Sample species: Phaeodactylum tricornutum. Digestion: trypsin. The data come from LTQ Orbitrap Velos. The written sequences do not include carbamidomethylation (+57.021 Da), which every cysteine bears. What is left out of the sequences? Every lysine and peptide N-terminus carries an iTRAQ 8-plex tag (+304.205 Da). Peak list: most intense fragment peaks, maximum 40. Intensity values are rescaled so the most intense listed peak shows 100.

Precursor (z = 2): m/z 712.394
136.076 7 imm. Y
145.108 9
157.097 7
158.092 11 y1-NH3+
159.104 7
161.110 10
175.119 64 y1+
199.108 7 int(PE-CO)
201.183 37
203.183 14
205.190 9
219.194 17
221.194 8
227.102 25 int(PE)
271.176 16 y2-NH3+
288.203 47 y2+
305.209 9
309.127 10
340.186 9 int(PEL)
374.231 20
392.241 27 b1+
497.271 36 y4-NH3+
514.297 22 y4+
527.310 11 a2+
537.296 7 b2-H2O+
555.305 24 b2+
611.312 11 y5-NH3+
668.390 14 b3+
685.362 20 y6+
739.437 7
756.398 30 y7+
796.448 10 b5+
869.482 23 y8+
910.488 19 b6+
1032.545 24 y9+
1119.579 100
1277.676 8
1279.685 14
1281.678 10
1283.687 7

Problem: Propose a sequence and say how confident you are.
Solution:
#1 SYLAGNPELR (confidence 99%)

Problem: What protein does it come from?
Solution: MHD domain-containing protein (PTTT1_LOCUS54136, A0A8J9X9E1), residues 136 to 145.

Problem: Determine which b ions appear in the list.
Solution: b1, b2, b3, b5 and b6.

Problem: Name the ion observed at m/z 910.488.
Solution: The ion observed at m/z 910.488 is b6+. It represents the first 6 residues (SYLAGN), charge 1+.